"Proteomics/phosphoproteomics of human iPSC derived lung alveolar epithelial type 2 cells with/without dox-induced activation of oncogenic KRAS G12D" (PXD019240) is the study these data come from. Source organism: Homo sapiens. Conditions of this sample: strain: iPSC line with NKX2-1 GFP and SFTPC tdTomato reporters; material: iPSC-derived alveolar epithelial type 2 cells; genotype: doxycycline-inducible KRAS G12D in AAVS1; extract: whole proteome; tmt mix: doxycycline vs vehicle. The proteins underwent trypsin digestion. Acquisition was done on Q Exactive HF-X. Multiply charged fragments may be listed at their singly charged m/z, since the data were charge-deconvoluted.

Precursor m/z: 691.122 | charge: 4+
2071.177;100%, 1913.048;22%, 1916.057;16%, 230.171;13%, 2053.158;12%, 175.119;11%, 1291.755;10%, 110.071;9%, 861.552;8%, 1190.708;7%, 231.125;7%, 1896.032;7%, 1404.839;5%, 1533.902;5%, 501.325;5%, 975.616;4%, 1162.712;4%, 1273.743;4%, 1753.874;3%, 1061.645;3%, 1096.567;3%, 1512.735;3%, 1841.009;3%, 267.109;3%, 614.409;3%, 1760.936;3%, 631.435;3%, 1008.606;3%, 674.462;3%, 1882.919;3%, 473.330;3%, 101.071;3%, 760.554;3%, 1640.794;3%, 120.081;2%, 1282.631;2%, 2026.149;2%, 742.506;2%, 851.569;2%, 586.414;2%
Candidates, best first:
  LTGIK[+229.1629]HELQANC[+57.0215]YEEVK[+229.1629]DR [fairly high, 90%]
PTMs: a TMT 6/10/11-plex tag on K5, carbamidomethylation on C12 and a TMT 6/10/11-plex tag on K17 | Molecular formula: C114[13C]8H199N31[15N]2O37S | Monoisotopic mass: 2760.4634 Da | From protein: Cofilin-1 (CFL1, P23528) | Residues: 128-146
Identified fragments: [(101.071, "imm(Q)"), (110.071, "imm(H)"), (175.119, "y1"), (230.171, "cleaved tag"), (742.506, "b5"), (861.552, "b6-H2O"), (1008.606, "b7"), (1512.735, "y10"), (1640.794, "y11"), (1753.874, "y12"), (1882.919, "y13")]